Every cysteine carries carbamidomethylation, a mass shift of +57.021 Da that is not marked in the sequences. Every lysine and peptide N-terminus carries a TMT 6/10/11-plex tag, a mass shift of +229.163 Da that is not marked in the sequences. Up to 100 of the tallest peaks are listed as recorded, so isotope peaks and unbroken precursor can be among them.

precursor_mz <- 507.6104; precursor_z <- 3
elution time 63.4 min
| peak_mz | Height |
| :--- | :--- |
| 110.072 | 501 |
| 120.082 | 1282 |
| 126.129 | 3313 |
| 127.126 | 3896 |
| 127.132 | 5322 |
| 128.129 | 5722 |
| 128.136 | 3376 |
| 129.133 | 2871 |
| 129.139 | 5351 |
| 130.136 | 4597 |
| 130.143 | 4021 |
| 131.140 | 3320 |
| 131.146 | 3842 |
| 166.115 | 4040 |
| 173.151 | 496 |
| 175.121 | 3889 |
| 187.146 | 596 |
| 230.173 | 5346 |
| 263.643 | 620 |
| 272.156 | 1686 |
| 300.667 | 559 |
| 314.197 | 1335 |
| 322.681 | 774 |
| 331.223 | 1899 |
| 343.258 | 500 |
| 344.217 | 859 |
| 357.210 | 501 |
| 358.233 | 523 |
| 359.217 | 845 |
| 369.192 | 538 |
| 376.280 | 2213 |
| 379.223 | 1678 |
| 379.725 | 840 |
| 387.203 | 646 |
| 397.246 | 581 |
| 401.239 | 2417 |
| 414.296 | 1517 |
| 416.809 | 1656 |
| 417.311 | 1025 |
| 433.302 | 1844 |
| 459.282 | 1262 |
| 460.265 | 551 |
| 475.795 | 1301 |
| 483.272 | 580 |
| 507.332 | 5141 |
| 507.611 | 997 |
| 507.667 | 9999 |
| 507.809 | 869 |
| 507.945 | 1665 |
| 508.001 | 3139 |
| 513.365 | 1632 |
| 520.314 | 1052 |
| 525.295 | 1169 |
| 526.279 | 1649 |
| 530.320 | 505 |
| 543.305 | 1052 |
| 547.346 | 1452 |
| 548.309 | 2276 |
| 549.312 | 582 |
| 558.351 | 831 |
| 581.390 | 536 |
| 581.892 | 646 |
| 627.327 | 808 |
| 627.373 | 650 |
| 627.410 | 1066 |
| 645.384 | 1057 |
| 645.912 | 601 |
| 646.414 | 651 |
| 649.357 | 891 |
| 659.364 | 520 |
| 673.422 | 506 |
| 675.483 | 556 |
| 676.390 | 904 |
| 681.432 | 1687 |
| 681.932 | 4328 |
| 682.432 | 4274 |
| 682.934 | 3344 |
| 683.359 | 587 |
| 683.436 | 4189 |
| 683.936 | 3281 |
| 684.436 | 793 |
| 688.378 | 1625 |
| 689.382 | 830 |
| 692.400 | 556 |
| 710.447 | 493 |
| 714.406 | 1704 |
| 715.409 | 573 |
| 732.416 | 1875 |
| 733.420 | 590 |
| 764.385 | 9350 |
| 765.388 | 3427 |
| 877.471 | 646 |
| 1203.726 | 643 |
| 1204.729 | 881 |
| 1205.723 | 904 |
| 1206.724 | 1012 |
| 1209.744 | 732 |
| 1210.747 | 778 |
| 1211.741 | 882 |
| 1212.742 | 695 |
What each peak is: 175.121 y1 +R, 331.223 y2 +R, 166.115 y2^2, 543.305 y4 +PD, 272.156 y4^2, 322.681 y5^2 +T, 379.223 y6^2 +I, 344.217 b1 +N, 401.239 b2 +G, 548.309 b3 +F, 649.357 b4 +T, 764.385 b5 +D, 877.471 b6 +I, 314.197 y2-NH3, 525.295 y4-H2O, 526.279 y4-NH3, 263.643 y4-NH3^2, 627.327 y5-NH3, 520.314 a3, 507.611 precursor^3, 369.192 PDR internal, 120.082 imm. F, 230.173 tag ion, 126.129 reporter, 127.126 reporter, 127.132 reporter, 128.129 reporter, 128.136 reporter, 129.133 reporter, 129.139 reporter, 130.136 reporter, 130.143 reporter, 131.140 reporter, 131.146 reporter, 379.725 y6^2 iso1, 507.945 precursor^3 iso1, 549.312 b3 iso1, 765.388 b5 iso1
Best candidate: NGFTDITPDRR
Confidence in the match: 99%
Modified residues: only the fixed ones
Monoisotopic mass: 1519.7946 Da
Precursor mass error: +9.7 ppm
Intensity explained: 53%
Cleavages seen: 9 of 10
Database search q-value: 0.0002
Protein: L-lactate permease (Dhaf_3390, B8G2Q8)
Protein positions: 93-103
Taxon: Desulfitobacterium hafniense

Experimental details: Sampled organism(s): Desulfitobacterium hafniense DCB-2. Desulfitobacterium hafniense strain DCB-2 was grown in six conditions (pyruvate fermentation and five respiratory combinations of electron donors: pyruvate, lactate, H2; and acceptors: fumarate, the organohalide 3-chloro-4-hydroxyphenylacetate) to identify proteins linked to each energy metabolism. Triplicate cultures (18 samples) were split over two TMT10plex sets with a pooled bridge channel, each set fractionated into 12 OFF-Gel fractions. Recorded for this sample: strain: DCB-2; material: cells; extract: OFF-Gel peptide fraction; fraction: 07. The digest was prepared with trypsin. MS2 spectra: HCD, acquired on Orbitrap Fusion Lumos.